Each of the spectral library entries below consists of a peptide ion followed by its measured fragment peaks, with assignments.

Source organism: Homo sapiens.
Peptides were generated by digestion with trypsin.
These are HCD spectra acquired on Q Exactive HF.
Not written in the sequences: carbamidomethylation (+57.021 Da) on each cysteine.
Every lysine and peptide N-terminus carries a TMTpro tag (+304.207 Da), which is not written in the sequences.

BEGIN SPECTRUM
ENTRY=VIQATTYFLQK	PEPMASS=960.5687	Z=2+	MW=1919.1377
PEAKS
	230.171, 37
	233.181, 58
	305.215, 62 intact tag
	376.288, 26 a1
	404.283, 60 b1
	408.260, 20
	433.274, 36
	436.255, 77
	451.320, 100 y1
	517.368, 29 b2
	538.353, 30
	579.380, 21 y2
	580.342, 23
	599.319, 50
	633.428, 19
	645.427, 27 b3
	692.464, 19 y3
	712.404, 42
	716.464, 19 b4
	726.434, 34
	750.448, 19
	781.426, 21
	797.470, 23
	799.434, 58
	843.564, 43
	885.523, 21
	894.510, 27
	895.512, 31
	907.562, 24
	912.521, 40
	913.518, 73
	928.574, 41
	1007.609, 86
	1008.611, 91
	1012.581, 36
	1013.583, 44
	1758.992, 41
	1759.997, 59
	1765.016, 24
	1766.013, 37
END SPECTRUM
Assignment confidence: good

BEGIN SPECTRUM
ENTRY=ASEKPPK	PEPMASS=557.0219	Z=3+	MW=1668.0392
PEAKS
	110.072, 16
	173.150, 6
	179.170, 7
	213.953, 7
	230.170, 30
	233.181, 27
	305.215, 33 intact tag
	348.257, 7 a1
	376.252, 21 b1
	388.288, 25
	420.241, 8
	451.320, 37 y1
	463.285, 8 b2
	473.284, 6
	484.290, 11
	485.289, 17
	490.310, 14
	491.307, 16
	498.820, 7
	512.818, 15 b4 2+
	548.374, 28 y2
	592.327, 18 b3
	609.354, 11
	645.427, 100 y3
	754.460, 23
	754.960, 49
	757.469, 34
	757.969, 41
	863.495, 16
	864.493, 24
	869.513, 21
	870.512, 23
	934.520, 11
	1024.632, 6 b4
	1330.757, 6
	1342.795, 5
	1346.778, 20
	1348.773, 32
	1358.816, 29
	1360.812, 25
END SPECTRUM
Assignment confidence: firm